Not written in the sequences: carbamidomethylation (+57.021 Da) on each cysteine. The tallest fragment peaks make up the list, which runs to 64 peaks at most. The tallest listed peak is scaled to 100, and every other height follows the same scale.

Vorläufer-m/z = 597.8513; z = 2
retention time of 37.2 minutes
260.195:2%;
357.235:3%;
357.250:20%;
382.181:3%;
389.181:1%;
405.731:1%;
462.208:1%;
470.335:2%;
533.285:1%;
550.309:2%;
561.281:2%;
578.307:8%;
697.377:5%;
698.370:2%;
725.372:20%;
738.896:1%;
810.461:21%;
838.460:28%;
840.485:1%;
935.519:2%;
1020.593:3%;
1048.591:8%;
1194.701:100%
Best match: [-17.0265]-QNRPVFIPLK (confidence 99%)
Modified residues: cyclisation to pyroglutamate on the N-terminus
Chemical formula: C57H91N15O13
Calculated mass: 1193.6921 Da
Error: -3.4 ppm
Explained intensity: 94%
Bond coverage: 6 of 9
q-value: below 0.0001
Taxon: Caulobacter vibrioides
Neutral mass: 1193.688 Da
Order not shown by the fragments: Q1-R3, P4-V5
Peak labels: y2 (260.20) | y3 (357.25) | b3 (382.18) | b4-NH3 (462.21) | y4 (470.34) | a5 (550.31) | b5-NH3 (561.28) | b5 (578.31) | a6 (697.38) | b6 (725.37) | a7 (810.46) | b7 (838.46) | b8 (935.52) | b9 (1048.59) | p (1194.70)

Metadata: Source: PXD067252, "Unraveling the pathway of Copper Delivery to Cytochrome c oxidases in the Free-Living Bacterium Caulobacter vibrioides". Organism(s): Caulobacter vibrioides NA1000. Proteins were subjected to digestion with trypsin. MS used: timsTOF Pro.